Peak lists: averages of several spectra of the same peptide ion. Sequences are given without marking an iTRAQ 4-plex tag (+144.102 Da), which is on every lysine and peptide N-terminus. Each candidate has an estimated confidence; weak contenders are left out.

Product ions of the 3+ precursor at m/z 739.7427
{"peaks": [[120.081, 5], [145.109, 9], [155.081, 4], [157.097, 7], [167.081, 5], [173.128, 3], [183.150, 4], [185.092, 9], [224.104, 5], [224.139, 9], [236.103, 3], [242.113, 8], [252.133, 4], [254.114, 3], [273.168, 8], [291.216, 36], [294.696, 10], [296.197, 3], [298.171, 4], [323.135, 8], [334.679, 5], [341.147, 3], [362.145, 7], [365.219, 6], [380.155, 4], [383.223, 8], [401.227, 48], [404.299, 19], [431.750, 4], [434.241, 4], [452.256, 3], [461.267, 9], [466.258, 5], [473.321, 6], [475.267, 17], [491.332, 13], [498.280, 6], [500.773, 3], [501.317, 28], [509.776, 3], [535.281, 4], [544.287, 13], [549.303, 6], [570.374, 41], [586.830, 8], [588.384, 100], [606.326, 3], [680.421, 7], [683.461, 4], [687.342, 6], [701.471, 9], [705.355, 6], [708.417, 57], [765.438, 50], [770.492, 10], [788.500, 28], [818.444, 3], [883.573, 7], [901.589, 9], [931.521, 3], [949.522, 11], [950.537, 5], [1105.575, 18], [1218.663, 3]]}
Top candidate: QQPPLGPSS[Phospho]SLLSLPSLK
Assignment confidence: 0.55
Also possible: QQPPLGPSSS[Phospho]LLSLPSLK, probability 0.30; QQPPLGPS[Phospho]SSLLSLPSLK, probability 0.10
From protein: TBC1 domain family member 10B (Tbc1d10b, Q8BHL3)
Location: 635-652
Peak annotations (top candidate): 145.109 whole tag | 155.081 int(GP) | 157.097 int(PS-28) | 167.081 int(PS-18) | 185.092 int(PS) | 224.104 int(GPS-18) | 242.113 int(GPS) | 273.168 b1 | 291.216 y1 | 294.696 y4^2 | 298.171 int(SLP) | 365.219 int(PPLG) | 401.227 b2 | 404.299 y2 | 452.256 int(PLGPS) | 473.321 y3-18 | 491.332 y3 | 498.280 b3 | 549.303 int(PPLGPS) | 570.374 y4-18 | 588.384 y4 | 680.421 a5 | 683.461 y5-18 | 701.471 y5 | 708.417 b5 | 765.438 b6 | 770.492 y6-18 | 788.500 y6 | 883.573 y7-18 | 901.589 y7 | 931.521 b8-18 | 949.522 b8 | 950.537 b8 iso1 | 1105.575 b10-98 | 1218.663 b11-98

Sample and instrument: Sample organism: Mus musculus. Peptides were fragmented with HCD.